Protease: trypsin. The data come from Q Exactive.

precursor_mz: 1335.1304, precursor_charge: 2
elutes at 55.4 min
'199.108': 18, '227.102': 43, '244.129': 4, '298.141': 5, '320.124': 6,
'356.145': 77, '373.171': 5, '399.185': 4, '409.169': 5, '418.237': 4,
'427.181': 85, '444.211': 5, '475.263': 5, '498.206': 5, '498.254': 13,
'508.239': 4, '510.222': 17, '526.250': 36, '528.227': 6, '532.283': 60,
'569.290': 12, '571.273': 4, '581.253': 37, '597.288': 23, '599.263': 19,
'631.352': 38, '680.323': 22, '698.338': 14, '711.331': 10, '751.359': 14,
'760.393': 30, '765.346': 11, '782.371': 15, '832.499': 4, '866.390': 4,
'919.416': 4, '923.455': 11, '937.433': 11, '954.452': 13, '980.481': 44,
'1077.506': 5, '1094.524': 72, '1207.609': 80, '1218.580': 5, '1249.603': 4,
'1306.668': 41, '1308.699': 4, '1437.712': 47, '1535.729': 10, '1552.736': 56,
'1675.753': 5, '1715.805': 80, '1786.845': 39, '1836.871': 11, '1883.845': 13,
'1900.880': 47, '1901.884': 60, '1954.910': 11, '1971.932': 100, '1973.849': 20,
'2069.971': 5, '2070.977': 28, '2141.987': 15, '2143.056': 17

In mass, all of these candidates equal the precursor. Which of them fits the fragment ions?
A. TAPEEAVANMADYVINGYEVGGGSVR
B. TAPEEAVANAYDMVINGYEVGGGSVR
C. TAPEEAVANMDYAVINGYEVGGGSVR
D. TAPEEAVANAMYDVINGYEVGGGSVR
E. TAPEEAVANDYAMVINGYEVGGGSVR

Option B, TAPEEAVANAYDMVINGYEVGGGSVR.

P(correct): 99%
Peak assignments: 418.237 y4+, 475.263 y5+, 532.283 y6+, 631.352 y7+, 760.393 y8+, 923.455 y9+, 980.481 y10+, 1094.524 y11+, 1207.609 y12+, 1306.668 y13+, 1437.712 y14+, 1552.736 y15+, 1715.805 y16+, 1786.845 y17+, 1900.880 y18+, 1971.932 y19+, 2070.977 y20+, 2141.987 y21+, 399.185 b4+, 528.227 b5+, 599.263 b6+, 698.338 b7+, 954.452 b10+, 1077.506 y11-NH3+, 1535.729 y15-NH3+, 1883.845 y18-NH3+, 1954.910 y19-NH3+, 510.222 b5-H2O+, 581.253 b6-H2O+, 680.323 b7-H2O+, 751.359 b8-H2O+, 866.390 b9-NH3+, 937.433 b10-NH3+, 571.273 a6+, 199.108 internal PE-CO, 227.102 internal PE, 244.129 internal GSV, 298.141 internal APE, 356.145 internal PEE, 427.181 internal APEE, 526.250 internal PEEAV, 597.288 internal PEEAVA, 1901.884 y18+ isotope